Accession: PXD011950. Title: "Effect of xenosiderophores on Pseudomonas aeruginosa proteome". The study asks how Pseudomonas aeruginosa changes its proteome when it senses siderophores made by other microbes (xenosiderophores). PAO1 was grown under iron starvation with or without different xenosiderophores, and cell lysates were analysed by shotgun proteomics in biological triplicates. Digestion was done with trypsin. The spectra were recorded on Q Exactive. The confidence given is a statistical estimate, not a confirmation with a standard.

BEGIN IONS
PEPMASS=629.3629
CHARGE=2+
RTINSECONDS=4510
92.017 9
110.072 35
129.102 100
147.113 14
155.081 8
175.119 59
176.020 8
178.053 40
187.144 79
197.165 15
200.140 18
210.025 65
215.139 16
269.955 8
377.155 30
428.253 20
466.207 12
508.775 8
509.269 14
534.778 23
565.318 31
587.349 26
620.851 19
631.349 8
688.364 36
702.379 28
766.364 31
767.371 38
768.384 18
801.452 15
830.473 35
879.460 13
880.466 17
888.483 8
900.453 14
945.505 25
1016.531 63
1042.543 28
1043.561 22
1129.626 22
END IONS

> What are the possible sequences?
1) KLADKDLALDR (prob. 99%)

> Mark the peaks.
| m/z | ion |
|---|---|
| 175.119 | y(1) |
| 428.253 | b(4) |
| 508.775 | y(9)(2+) |
| 565.318 | y(10)(2+) |
| 587.349 | y(5) |
| 620.851 | p-NH3(2+) |
| 702.379 | y(6) |
| 830.473 | y(7) |
| 945.505 | y(8) |
| 1016.531 | y(9) |
| 1129.626 | y(10) |

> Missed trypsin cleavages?
2, after K1 and K5.

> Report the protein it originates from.
Glycine dehydrogenase (decarboxylating) 1 (gcvP1, Q9I137), residues 497 to 507.

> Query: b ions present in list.
b4.